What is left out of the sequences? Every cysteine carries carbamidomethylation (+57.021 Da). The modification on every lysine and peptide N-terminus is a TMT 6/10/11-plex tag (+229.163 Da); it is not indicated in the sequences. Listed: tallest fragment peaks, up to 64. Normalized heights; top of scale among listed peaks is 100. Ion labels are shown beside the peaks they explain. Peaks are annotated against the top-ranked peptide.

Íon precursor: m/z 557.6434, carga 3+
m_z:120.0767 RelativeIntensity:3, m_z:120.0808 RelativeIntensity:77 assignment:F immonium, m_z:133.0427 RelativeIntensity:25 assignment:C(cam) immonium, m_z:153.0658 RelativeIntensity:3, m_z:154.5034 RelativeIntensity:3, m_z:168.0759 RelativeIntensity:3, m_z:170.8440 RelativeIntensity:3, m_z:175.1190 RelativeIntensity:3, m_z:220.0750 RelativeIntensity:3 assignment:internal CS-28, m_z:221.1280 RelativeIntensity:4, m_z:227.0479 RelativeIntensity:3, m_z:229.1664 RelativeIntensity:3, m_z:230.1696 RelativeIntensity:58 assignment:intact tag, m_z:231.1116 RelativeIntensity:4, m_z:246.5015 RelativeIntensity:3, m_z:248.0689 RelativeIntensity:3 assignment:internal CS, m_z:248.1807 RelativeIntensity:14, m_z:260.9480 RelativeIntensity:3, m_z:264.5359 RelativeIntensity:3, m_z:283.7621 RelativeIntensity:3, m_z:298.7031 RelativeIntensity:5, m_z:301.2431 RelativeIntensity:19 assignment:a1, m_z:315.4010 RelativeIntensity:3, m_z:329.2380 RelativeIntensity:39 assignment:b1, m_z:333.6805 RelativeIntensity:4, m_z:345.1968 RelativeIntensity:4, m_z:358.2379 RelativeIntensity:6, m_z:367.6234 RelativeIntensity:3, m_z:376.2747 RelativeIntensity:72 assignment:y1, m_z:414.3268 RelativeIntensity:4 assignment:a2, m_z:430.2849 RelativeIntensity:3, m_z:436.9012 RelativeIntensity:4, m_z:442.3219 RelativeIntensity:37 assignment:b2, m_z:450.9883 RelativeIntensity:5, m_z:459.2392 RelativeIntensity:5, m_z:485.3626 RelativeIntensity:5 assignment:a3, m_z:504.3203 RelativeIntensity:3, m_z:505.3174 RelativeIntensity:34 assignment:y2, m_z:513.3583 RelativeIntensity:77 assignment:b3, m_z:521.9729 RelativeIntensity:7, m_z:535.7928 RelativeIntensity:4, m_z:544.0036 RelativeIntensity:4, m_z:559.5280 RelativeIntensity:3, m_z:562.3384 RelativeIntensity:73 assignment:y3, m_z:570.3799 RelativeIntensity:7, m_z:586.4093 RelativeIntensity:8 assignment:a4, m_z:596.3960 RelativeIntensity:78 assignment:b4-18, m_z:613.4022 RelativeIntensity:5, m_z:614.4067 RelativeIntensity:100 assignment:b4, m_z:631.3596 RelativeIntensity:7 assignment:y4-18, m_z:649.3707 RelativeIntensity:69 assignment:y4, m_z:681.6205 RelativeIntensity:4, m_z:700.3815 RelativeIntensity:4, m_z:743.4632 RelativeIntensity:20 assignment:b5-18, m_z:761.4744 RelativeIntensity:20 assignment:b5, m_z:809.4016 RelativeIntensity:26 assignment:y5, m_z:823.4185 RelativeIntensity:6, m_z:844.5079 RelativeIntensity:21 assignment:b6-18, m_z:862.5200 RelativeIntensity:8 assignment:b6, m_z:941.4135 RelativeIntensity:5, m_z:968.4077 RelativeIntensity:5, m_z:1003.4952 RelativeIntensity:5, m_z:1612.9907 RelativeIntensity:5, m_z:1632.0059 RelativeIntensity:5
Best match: VIATFTCSGEK
ID confidence: 99%
Modifications: only the fixed ones
Elemental formula: C68[13C]8H125N15[15N]2O22S
Calculated monoisotopic mass: 1669.9115 Da
Precursor mass error: -1.9 ppm
Share of listed intensity explained: 84%
Bonds covered: 10 of 10
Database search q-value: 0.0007
Organism: Homo sapiens
Precursor neutral mass: 1669.908 Da
Order taken from the database: none

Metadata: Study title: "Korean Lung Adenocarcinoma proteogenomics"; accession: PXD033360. The sample originates from Homo sapiens. Enzyme used for proteolysis: trypsin. Which instrument and fragmentation? Q Exactive and HCD.